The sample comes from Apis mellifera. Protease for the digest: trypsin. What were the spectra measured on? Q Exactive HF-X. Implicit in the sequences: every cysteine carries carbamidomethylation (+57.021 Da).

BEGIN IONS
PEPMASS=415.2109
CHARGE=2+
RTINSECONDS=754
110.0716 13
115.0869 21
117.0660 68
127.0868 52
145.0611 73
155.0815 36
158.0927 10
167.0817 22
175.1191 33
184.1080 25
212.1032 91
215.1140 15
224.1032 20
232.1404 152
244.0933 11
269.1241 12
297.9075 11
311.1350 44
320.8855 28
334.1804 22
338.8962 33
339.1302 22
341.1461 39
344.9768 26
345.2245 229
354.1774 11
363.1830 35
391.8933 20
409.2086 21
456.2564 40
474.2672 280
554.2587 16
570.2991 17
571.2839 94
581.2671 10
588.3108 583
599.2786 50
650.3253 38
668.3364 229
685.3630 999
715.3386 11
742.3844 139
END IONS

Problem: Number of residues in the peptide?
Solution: The peptide has 8 residues.

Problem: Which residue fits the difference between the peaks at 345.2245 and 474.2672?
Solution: That is a gap of 129.0427, so it matches glutamate (E) (residue mass 129.0426).

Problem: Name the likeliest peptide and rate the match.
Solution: SGPNELGR (prob. 99%)

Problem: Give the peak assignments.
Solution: a2 (117.0660) | int(GP-CO) (127.0868) | b2 (145.0611) | int(GP) (155.0815) | y1-NH3 (158.0927) | y1 (175.1191) | int(PN-CO) (184.1080) | int(PN) (212.1032) | y2-NH3 (215.1140) | b3-H2O (224.1032) | y2 (232.1404) | int(NE) (244.0933) | int(GPN) (269.1241) | y6-H2O++ (334.1804) | b4-NH3 (339.1302) | int(PNE) (341.1461) | y3 (345.2245) | y7-NH3++ (363.1830) | y4-H2O (456.2564) | y4 (474.2672) | y5-H2O (570.2991) | y5-NH3 (571.2839) | y5 (588.3108) | y6-NH3 (668.3364) | y6 (685.3630) | y7 (742.3844)